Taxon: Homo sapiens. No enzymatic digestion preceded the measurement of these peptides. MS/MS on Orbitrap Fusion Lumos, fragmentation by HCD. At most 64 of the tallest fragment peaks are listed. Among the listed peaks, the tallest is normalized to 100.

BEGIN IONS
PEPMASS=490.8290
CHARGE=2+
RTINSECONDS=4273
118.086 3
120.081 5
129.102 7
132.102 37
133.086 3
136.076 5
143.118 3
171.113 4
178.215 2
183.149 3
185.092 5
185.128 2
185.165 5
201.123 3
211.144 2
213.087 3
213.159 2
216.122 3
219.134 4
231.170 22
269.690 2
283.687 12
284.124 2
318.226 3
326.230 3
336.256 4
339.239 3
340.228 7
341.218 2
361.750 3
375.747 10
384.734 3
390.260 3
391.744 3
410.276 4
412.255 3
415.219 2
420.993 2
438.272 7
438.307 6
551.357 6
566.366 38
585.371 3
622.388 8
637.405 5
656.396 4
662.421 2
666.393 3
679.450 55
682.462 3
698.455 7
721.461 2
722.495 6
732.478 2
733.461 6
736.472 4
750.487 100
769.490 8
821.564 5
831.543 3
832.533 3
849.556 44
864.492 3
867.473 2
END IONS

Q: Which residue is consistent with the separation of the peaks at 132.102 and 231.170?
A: Spacing 99.068 -> valine (V), residue mass 99.068.

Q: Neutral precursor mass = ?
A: That works out to 979.643 Da: (m/z − 1.00728) × 2.

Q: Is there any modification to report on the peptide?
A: No, none.

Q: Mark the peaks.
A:
- y1 +I, 132.102
- y2 +V, 231.170
- b3 +KPI, 339.239
- b4 +V, 438.307
- b5 +Q, 566.366
- b5^2, 283.687
- b6 +I, 679.450
- b6^2, 340.228
- b7 +A, 750.487
- b7^2, 375.747
- b8 +V, 849.556
- y2-H2O, 213.159
- b4-NH3^2, 211.144
- b6-NH3, 662.421
- b7-H2O, 732.478
- b7-NH3, 733.461
- b8-H2O, 831.543
- b8-NH3, 832.533
- a7, 722.495
- a8, 821.564
- int AV-CO, 143.118
- int AV, 171.113
- int IA, 185.128
- int IVQ, 341.218
- int VQIA, 412.255
- int PIVQ, 438.272
- int PIVQI, 551.357
- int PIVQIA, 622.388

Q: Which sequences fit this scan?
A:
1. KPIVQIAVI (very high, 99%)
Likely interfering peptide: DPALRLPTV (2+, m/z 491.29): y1 118.086, b2 213.087, y2 219.134, b3 284.124, y5 585.371, b6 666.393, y6 698.455, y7 769.490, b8 864.492